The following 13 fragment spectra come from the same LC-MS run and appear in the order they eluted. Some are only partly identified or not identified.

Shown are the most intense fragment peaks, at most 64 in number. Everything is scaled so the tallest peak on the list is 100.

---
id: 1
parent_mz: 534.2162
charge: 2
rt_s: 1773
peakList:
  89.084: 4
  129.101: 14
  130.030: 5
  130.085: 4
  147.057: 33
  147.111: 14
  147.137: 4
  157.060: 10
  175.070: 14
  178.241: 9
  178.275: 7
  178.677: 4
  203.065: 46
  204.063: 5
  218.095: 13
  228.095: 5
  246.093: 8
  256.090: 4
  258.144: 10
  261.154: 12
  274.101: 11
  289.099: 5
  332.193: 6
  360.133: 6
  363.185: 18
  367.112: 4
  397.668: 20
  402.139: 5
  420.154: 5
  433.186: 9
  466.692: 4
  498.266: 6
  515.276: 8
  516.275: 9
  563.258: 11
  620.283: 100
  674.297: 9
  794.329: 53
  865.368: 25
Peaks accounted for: {"y1-H2O": 129.101, "y1-NH3": 130.085, "y1": 147.111, "a2": 175.070, "b2": 203.065, "b3-H2O": 256.090, "y2": 261.154, "b3": 274.101, "y3": 332.193, "internal C[+71.0371]AN": 360.133, "y7++": 397.668, "y8++": 433.186, "y5": 563.258, "y6": 620.283, "y7": 794.329, "y8": 865.368}
ID: SDAC[+71.0371]GGC[+71.0371]ANK (90%)
Precursor neutral mass: 1066.418 Da

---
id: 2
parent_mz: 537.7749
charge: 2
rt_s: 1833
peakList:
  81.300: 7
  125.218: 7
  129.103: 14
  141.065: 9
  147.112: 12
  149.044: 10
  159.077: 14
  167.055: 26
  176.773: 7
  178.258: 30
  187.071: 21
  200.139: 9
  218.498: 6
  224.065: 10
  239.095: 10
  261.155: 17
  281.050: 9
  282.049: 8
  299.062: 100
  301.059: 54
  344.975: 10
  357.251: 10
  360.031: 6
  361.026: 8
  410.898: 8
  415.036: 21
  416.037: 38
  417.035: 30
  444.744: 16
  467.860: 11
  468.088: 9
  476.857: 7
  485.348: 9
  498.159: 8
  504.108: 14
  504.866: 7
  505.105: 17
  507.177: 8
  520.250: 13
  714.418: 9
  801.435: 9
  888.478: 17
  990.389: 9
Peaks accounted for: {"y1-H2O": 129.103, "y1": 147.112, "a2": 159.077, "b2": 187.071, "y3": 357.251, "y8++": 444.744, "y4": 485.348, "y6": 714.418, "y7": 801.435, "y8": 888.478}
ID: GESSNDKPLK (99%)
Error: -0.1 ppm | Precursor neutral mass: 1073.535 Da | Residues the ladder does not order: G1-E2, N5-D6, P8-L9

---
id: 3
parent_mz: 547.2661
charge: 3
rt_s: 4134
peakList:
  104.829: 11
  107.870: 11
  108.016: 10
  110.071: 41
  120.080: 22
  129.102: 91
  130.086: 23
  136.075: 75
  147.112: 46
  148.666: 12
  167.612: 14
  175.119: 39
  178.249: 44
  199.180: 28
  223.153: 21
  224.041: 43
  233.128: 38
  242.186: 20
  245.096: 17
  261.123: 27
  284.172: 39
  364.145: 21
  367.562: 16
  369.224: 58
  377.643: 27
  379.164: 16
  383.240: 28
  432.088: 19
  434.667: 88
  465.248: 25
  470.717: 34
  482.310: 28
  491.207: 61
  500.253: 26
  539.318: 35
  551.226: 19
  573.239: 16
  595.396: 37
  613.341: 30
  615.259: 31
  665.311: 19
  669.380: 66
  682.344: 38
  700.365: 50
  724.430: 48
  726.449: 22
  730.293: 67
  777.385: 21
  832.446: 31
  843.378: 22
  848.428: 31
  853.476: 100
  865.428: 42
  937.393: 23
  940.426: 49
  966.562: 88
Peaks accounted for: {"immonium H": 110.071, "y1": 175.119, "y7++": 470.717, "b4": 500.253, "b5": 613.341, "y4": 615.259, "b6-H2O": 682.344, "b6": 700.365, "y5": 730.293, "y6": 843.378, "y7": 940.426}
ID: RDDILSPIDC[+71.0371]EHR (90%)
Precursor neutral mass: 1638.776 Da

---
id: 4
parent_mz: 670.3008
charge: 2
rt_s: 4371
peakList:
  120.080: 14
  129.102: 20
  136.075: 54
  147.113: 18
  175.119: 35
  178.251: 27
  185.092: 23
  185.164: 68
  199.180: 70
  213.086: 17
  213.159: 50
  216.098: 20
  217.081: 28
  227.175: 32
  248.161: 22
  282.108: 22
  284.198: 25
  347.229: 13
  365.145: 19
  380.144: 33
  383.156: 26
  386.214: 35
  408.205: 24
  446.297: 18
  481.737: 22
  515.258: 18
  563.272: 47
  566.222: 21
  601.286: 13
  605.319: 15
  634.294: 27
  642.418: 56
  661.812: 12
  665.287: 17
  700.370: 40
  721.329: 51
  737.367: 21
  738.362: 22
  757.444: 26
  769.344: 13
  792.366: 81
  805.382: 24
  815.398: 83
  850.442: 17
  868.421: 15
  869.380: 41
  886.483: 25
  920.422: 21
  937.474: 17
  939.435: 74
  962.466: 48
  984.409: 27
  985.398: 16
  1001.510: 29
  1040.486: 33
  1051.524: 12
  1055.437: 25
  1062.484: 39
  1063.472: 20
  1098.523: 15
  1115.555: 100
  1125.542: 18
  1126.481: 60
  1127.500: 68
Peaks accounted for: {"immonium F": 120.080, "y1": 175.119, "a2": 185.092, "b2": 213.086, "internal ASG": 216.098, "b3-H2O": 282.108, "b4-H2O": 383.156, "y5": 634.294, "y6": 721.329, "y7": 792.366, "y8": 939.435, "y9": 1040.486, "y10": 1127.500}
ID: DPSTFASGC[+71.0371]LDR (90%)
Precursor neutral mass: 1338.587 Da

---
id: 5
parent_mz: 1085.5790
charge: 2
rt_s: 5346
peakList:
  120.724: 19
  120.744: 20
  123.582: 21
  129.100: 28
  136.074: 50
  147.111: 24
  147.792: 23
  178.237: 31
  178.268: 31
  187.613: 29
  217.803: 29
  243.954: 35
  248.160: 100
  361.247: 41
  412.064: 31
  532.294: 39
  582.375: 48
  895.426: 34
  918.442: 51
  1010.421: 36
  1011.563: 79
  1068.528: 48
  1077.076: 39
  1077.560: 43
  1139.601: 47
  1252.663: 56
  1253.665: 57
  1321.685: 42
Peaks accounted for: {"y1-H2O": 129.100, "immonium Y": 136.074, "y1": 147.111, "y2": 248.160, "y3": 361.247, "b6": 582.375, "y8": 918.442, "b10": 1011.563, "parent-NH3++": 1077.076, "b11": 1139.601}
ID: GRGVLVSLNDQISSGYYITK (90%)
Error: +0.2 ppm | Precursor neutral mass: 2169.143 Da | Residues the ladder does not order: G1-V6, S7-D10, S13-Y17

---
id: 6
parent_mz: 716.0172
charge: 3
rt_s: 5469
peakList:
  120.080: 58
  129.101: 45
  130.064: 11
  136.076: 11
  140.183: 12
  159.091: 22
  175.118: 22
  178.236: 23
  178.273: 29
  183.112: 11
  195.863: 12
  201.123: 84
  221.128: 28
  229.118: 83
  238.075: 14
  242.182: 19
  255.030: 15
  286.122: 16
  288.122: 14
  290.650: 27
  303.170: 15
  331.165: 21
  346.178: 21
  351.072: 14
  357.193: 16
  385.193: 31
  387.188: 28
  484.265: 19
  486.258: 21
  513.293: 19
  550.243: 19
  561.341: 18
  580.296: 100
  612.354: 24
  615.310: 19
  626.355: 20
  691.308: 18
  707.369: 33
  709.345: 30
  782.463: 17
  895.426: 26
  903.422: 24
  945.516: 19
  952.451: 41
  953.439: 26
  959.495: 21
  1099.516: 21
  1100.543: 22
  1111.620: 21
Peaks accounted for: {"immonium F": 120.080, "immonium W": 159.091, "y1": 175.118, "a2": 201.123, "b2": 229.118, "y5++": 290.650, "y3": 346.178, "internal ELKD": 486.258, "internal WEPH": 550.243, "y5": 580.296, "y6": 709.345, "y7": 895.426, "y8": 952.451, "y9": 1099.516}
ID: VELKDSVFEFGWEPHGNR (90%)
Error: +0.8 ppm | Precursor neutral mass: 2145.030 Da | Residues the ladder does not order: V1-E2, L3-E9, P14-H15, G16-N17

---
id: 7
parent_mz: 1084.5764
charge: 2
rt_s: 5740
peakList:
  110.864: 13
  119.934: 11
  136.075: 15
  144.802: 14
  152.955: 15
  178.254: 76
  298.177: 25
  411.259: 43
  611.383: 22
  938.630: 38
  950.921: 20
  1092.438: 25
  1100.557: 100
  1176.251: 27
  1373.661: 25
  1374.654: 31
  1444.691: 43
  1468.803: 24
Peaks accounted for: {"internal PTV": 298.177, "b4": 411.259, "b6": 611.383, "y12": 1100.557, "y15": 1373.661, "y15 M+1": 1374.654, "y16": 1444.691}
ID: LPTVLSIAGTDPSGGAGIEADVK (60%) or other (40%)
Precursor neutral mass: 2167.138 Da

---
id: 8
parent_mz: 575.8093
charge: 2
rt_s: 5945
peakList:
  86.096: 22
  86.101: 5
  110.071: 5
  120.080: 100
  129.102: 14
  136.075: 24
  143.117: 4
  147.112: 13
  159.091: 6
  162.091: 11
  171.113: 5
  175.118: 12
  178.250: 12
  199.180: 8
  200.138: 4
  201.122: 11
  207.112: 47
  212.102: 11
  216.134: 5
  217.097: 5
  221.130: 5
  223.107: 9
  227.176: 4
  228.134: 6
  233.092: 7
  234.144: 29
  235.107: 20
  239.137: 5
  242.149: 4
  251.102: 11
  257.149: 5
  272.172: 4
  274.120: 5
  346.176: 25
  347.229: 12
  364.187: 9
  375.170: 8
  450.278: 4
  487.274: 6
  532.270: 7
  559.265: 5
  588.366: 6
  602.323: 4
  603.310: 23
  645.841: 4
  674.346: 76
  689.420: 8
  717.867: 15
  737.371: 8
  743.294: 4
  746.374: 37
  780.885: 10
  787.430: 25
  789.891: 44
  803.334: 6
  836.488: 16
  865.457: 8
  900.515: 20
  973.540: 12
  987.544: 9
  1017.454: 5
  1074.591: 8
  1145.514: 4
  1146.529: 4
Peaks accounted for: {"immonium L/I": 86.096, "immonium Y": 136.075, "y1": 175.118, "a2": 223.107, "b2-H2O": 233.092, "b2": 251.102, "b3-H2O": 346.176, "b3": 364.187, "y4": 532.270, "y5": 603.310, "y6": 674.346, "y7": 787.430, "y8": 900.515, "y9": 987.544}
ID: YSLIAALEDR (99%)
Error: +0.9 ppm | Precursor neutral mass: 1149.604 Da | Residues the ladder does not order: L7-D9

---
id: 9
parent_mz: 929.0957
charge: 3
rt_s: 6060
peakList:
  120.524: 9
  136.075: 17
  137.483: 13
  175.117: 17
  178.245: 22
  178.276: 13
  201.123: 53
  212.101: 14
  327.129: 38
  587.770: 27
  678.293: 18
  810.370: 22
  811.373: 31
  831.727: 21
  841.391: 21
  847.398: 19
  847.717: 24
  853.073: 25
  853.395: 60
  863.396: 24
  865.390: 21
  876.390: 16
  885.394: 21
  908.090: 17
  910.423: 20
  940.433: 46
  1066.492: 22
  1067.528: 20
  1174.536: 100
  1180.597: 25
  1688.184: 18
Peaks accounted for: {"immonium Y": 136.075, "y1": 175.117, "a2": 201.123, "internal PND": 327.129, "y8++": 587.770, "y12++": 810.370, "y5": 811.373, "y6": 940.433, "y16++": 1066.492, "y8": 1174.536}
ID: DIPNDVHDFIGQM[Oxidation]LPHEYYFYR (90%)
Error: +0.4 ppm | Precursor neutral mass: 2784.265 Da | Residues the ladder does not order: D1-V6, H7-I10, G11-L14, P15-H16, Y18-Y21

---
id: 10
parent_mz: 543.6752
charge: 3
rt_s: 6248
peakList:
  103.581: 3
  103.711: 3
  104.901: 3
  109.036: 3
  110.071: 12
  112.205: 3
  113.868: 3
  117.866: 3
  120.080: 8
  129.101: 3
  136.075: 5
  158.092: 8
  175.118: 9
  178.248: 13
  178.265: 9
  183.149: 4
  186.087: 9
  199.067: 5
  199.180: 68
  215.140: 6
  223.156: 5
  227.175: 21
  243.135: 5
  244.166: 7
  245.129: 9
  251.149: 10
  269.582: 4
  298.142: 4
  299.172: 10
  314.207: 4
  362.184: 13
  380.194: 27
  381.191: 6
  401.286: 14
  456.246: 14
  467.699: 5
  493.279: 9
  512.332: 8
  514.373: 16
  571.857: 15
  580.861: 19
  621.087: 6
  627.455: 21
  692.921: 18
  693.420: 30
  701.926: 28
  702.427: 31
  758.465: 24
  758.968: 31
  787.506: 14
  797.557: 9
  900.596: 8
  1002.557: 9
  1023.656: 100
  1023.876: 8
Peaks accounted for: {"immonium H": 110.071, "y1-NH3": 158.092, "y1": 175.118, "a2": 199.180, "internal IE-CO": 215.140, "internal IH-CO": 223.156, "b2": 227.175, "internal IE": 243.135, "internal IH": 251.149, "internal PEA": 298.142, "internal EIH-H2O": 362.184, "internal EIH": 380.194, "y3": 401.286, "internal IEIH": 493.279, "y9++": 512.332, "y4": 514.373, "y10-H2O++": 571.857, "y10++": 580.861, "y5": 627.455, "y12-H2O++": 692.921, "y12-NH3++": 693.420, "y12++": 701.926, "y12++ M+1": 702.427, "y13++": 758.465, "y13++ M+1": 758.968, "y7": 797.557, "b9": 1002.557, "y9": 1023.656}
ID: LIEIHPEAVIILIR (99%)
Error: +0.8 ppm | Precursor neutral mass: 1628.004 Da | Residues the ladder does not order: E3-I4, P6-E7, A8-V9

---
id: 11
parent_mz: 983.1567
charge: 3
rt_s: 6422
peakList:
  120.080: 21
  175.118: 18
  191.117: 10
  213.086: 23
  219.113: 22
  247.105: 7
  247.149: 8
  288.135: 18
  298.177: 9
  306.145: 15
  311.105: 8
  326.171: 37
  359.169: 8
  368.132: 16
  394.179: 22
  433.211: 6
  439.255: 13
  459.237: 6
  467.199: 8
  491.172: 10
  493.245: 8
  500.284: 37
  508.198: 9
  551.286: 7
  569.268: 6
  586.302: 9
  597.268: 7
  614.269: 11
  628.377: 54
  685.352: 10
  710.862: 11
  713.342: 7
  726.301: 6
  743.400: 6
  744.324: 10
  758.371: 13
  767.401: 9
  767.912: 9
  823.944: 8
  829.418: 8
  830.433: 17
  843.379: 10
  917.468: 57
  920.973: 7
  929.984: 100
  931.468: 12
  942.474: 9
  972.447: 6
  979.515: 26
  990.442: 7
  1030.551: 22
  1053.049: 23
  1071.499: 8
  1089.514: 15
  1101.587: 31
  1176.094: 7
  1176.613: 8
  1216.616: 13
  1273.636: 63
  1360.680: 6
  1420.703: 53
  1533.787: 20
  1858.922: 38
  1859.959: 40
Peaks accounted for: {"immonium F": 120.080, "y1": 175.118, "a2": 191.117, "internal PD": 213.086, "b2": 219.113, "b3-H2O": 288.135, "b3": 306.145, "internal YM[Oxidation]": 311.105, "internal PDI": 326.171, "b4-H2O": 359.169, "internal M[Oxidation]VF": 394.179, "internal LFGD": 433.211, "internal PDIL": 439.255, "y8++": 459.237, "internal GYM[Oxidation]V": 467.199, "internal M[Oxidation]VFV": 493.245, "y4": 500.284, "a6": 569.268, "b6": 597.268, "y5": 628.377, "y13++": 710.862, "b7-H2O": 726.301, "y6": 743.400, "y14++": 767.401, "y15++": 823.944, "y7": 830.433, "b8": 843.379, "y8": 917.468, "y17-H2O++": 920.973, "y17++": 929.984, "y18++": 979.515, "b9": 990.442, "y9": 1030.551, "y19++": 1053.049, "b10-H2O": 1071.499, "b10": 1089.514, "y10": 1101.587, "y21++": 1176.094, "y11": 1216.616, "y12": 1273.636, "y13": 1420.703, "y14": 1533.787, "y17": 1858.922}
ID: FASAGYM[Oxidation]VFVPDILFGDAISSDKPIDR (99%)
Error: +0.3 ppm | Precursor neutral mass: 2946.448 Da | Residues the ladder does not order: F1-A2, A4-Y6, M7-V8, P11-D12, P24-D26

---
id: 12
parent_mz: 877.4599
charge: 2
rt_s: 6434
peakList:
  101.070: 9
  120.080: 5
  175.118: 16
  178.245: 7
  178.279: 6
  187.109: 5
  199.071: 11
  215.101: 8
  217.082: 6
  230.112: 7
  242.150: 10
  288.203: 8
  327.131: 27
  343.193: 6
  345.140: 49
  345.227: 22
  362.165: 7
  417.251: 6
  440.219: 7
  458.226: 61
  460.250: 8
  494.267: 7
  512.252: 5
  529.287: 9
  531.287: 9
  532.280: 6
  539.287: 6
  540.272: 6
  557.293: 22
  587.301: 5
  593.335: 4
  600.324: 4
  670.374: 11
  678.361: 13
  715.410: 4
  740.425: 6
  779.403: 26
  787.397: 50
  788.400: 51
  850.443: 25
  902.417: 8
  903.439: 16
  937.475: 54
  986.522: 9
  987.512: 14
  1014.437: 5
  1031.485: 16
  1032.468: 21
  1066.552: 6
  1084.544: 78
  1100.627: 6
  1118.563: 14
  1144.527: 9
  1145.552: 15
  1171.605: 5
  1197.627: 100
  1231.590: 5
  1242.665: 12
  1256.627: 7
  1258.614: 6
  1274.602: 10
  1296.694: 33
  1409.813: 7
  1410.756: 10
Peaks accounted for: {"immonium Q": 101.070, "immonium F": 120.080, "y1": 175.118, "b2-H2O": 199.071, "b2": 217.082, "internal TQ": 230.112, "internal QL": 242.150, "b3-H2O": 327.131, "b3": 345.140, "y3": 345.227, "b4-H2O": 440.219, "b4": 458.226, "y4": 460.250, "y5": 531.287, "b5-H2O": 539.287, "b5-NH3": 540.272, "b5": 557.293, "b6": 670.374, "y6": 678.361, "y7": 779.403, "y8": 850.443, "y9": 937.475, "y10": 1084.544, "y11": 1197.627, "y12": 1296.694}
ID: DTQLVLFSATFADAVR (99%)
Error: +0.3 ppm | Precursor neutral mass: 1752.905 Da | Residues the ladder does not order: D1-T2, A14-V15

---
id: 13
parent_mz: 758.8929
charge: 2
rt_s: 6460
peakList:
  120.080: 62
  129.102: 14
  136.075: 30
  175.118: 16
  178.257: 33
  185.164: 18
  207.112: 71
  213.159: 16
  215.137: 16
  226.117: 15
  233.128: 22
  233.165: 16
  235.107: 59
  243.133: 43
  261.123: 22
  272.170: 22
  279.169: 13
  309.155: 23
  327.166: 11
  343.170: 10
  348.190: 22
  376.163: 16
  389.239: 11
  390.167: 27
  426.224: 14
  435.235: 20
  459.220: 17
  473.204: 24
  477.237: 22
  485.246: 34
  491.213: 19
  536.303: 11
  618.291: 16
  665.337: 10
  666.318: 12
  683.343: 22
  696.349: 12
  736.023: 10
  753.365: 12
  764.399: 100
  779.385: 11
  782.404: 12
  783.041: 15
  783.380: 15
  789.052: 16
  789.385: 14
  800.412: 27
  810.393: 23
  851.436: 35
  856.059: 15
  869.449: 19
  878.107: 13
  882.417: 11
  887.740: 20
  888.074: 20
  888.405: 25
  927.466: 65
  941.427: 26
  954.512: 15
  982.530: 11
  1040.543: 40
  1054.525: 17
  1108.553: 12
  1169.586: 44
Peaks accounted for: {"immonium F": 120.080, "y1-H2O": 129.102, "immonium Y": 136.075, "a2": 207.112, "b2": 235.107, "b3": 348.190, "y3": 389.239, "b4-H2O": 459.220, "b4": 477.237, "y4": 536.303, "internal PMFLE": 618.291, "y6": 764.399, "y7": 927.466, "y8": 1040.543, "y9": 1169.586}
ID: SFIELYPMFLEK (99%)
Error: +1.9 ppm | Precursor neutral mass: 1515.771 Da | Residues the ladder does not order: S1-F2, P7-M8, L10-K12

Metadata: Sample details: organism: Saccharomyces cerevisiae. The sample was digested using trypsin. How were the ions fragmented? By HCD.